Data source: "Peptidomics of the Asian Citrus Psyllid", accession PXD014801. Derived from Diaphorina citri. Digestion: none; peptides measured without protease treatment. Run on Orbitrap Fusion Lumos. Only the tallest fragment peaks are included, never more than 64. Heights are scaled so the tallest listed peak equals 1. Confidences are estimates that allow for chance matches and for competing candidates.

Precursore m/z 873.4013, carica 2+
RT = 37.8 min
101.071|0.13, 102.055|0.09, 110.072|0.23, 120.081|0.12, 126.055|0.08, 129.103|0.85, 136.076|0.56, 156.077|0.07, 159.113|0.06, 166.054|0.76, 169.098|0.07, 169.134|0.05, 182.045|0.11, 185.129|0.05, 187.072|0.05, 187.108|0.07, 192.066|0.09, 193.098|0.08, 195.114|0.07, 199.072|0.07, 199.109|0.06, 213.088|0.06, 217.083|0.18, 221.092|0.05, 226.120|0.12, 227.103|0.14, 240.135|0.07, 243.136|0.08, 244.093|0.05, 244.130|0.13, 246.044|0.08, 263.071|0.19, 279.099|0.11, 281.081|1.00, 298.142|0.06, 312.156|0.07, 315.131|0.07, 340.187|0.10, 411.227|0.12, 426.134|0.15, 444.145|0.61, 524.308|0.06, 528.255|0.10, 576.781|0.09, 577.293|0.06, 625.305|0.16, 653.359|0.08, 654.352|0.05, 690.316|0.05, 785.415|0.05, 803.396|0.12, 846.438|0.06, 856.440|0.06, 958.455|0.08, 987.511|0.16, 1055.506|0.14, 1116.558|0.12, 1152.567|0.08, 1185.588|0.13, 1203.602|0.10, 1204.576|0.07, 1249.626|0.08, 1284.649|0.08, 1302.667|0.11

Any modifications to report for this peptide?
Yes, it bears oxidation on M15.

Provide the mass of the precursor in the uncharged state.
In daltons, 1744.788, from (m/z − 1.00728) × 2.

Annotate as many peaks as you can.
166.054 = y1 +M[Oxidation], 281.081 = y2 +D, 444.145 = y3 +Y, 221.092 = b2 +GY, 690.316 = b6, 803.396 = b7 +L, 987.511 = b9 +AL, 1116.558 = b10 +E, 1203.602 = b11 +S, 1302.667 = b12 +V, 217.083 = y2-CH4SO, 263.071 = y2-H2O, 426.134 = y3-H2O, 1185.588 = b11-H2O, 1284.649 = b12-H2O, 193.098 = a2, 159.113 = internal SV-CO, 169.098 = internal SV-H2O, 185.129 = internal LA, 187.108 = internal SV, 199.109 = internal PE-CO, 227.103 = internal PE, 243.136 = internal EL, 244.130 = internal DK, 279.099 = internal YD, 340.187 = internal PEL, 411.227 = internal PELA, 524.308 = internal PELAL, 102.055 = Imm-E, 136.076 = Imm-Y

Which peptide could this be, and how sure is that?
GYDKPELALESVYDM[Oxidation], 0.99

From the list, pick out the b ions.
b2, b6, b7, b9, b10, b11 and b12.

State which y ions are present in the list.
y1, y2 and y3.